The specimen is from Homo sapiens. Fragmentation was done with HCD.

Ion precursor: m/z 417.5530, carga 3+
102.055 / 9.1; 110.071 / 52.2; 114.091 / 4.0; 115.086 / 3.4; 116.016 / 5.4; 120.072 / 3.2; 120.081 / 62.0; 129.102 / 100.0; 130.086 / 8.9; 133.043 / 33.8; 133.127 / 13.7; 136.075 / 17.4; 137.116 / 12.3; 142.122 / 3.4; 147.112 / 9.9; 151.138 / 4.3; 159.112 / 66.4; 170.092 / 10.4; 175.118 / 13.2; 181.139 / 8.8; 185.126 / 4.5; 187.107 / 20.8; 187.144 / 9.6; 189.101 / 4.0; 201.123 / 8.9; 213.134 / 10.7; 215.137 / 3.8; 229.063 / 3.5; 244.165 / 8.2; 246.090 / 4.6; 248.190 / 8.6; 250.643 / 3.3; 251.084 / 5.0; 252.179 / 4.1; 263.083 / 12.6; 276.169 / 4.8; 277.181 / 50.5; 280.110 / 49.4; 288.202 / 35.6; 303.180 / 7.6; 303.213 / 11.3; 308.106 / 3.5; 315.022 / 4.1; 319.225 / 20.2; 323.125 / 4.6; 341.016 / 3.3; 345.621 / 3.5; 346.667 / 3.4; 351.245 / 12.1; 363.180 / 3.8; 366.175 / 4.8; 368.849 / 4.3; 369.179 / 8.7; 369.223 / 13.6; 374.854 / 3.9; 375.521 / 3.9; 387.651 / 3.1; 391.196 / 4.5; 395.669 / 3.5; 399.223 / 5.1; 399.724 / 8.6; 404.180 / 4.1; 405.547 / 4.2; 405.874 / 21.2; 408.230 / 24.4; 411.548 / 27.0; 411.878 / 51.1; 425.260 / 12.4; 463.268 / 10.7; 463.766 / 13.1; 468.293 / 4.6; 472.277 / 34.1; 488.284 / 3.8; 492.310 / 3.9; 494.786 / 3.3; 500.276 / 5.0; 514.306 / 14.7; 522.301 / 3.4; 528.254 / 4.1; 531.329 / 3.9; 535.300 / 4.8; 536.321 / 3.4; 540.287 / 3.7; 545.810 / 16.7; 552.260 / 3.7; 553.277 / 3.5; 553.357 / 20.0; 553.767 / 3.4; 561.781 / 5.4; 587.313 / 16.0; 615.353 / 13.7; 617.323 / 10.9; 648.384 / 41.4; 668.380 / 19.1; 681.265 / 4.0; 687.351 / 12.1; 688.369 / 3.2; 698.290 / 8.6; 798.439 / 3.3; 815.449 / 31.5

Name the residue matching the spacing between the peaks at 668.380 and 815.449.
The gap amounts to 147.069; the matching residue is phenylalanine (F) at residue mass 147.068.

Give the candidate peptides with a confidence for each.
C(cam)FKFDHLRK
Probability: 0.99
Next best: n/a

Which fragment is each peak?
147.112 (y1+), 303.213 (y2+), 553.357 (y4+), 277.181 (y4++), 668.380 (y5+), 815.449 (y6+), 408.230 (y6++), 472.277 (y7++), 545.810 (y8++), 308.106 (b2+), 698.290 (b5+), 129.102 (y1-H2O+), 130.086 (y1-NH3+), 399.223 (y6-H2O++), 463.268 (y7-H2O++), 463.766 (y7-NH3++), 681.265 (b5-NH3+), 133.043 (a1+), 280.110 (a2+), 411.548 (p-H2O+++), 411.878 (p-NH3+++), 276.169 (internal FK), 366.175 (internal DHL), 391.196 (internal KFD), 528.254 (internal KFDH), 110.071 (Imm-H), 120.081 (Imm-F)

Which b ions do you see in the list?
b2 and b5.

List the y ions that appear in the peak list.
y1, y2, y4, y5, y6, y7 and y8.